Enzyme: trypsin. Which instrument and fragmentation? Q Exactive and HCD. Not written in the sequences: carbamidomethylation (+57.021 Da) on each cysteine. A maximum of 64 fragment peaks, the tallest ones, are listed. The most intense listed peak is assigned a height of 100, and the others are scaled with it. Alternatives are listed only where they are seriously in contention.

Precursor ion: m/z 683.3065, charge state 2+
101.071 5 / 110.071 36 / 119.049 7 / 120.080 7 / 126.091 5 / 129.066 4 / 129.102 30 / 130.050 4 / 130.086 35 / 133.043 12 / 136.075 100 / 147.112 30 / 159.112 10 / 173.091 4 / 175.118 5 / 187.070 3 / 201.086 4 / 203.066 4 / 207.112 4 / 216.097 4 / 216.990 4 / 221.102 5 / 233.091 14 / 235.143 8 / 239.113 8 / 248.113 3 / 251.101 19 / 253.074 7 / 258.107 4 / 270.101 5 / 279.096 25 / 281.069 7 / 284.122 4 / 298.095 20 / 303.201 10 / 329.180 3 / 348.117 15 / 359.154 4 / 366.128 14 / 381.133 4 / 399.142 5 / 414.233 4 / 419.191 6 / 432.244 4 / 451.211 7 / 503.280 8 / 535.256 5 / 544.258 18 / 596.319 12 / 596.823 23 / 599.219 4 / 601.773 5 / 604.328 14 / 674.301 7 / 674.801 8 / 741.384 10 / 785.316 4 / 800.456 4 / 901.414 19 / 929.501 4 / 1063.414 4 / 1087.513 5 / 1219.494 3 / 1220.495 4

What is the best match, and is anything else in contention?
YDSVCHTAEGVK
Match probability: 0.99

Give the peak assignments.
| m/z | ion |
|---|---|
| 110.071 | H immonium |
| 129.102 | y1-H2O |
| 130.086 | y1-NH3 |
| 133.043 | C(cam) immonium |
| 136.075 | Y immonium |
| 147.112 | y1 |
| 173.091 | int TA |
| 187.070 | int EG |
| 201.086 | int AE |
| 203.066 | int DS |
| 221.102 | int HT-H2O |
| 239.113 | int HT |
| 251.101 | a2 |
| 258.107 | int AEG |
| 270.101 | int CH-CO |
| 279.096 | b2 |
| 298.095 | int CH |
| 303.201 | y3 |
| 348.117 | b3-H2O |
| 359.154 | int TAEG |
| 366.128 | b3 |
| 381.133 | int CHT-H2O |
| 399.142 | int CHT |
| 414.233 | y4-H2O |
| 432.244 | y4 |
| 451.211 | y8^2+ |
| 503.280 | y5 |
| 535.256 | y10-H2O^2+ |
| 544.258 | y10^2+ |
| 601.773 | y11^2+ |
| 604.328 | y6 |
| 674.301 | parent-H2O^2+ |
| 674.801 | parent-H2O^2+ isotope |
| 741.384 | y7 |
| 901.414 | y8 |
| 1063.414 | b9 |
| 1087.513 | y10 |
| 1219.494 | b11 |
| 1220.495 | b11 isotope |

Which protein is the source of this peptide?
Phosphoenolpyruvate carboxykinase [GTP] (bma-pck-1, A0A0J9XT10), residues 167 to 178.